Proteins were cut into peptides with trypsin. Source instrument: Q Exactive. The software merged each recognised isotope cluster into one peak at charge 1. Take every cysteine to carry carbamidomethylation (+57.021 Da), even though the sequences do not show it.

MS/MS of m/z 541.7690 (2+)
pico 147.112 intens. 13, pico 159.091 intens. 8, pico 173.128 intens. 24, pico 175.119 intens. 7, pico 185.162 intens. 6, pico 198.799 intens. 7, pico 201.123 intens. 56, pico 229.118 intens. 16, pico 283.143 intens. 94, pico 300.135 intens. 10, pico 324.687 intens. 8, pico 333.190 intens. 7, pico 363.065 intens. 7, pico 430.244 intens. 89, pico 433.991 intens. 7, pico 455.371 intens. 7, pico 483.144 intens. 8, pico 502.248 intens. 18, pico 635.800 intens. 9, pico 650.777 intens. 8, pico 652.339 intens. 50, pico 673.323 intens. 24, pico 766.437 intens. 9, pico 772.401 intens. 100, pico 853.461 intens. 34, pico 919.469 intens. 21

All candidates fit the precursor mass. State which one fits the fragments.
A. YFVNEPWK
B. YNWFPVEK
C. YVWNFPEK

A - YFVNEPWK. Matching the b and y ions to the spectrum gives 6 for A, 2 for B and 2 for C.

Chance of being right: 99%
Identified fragments: y1+ at 147.112, immonium W at 159.091, a2+ at 283.143, y2+ at 333.190, y3+ at 430.244, y5+ at 673.323, y6+ at 772.401, y7+ at 919.469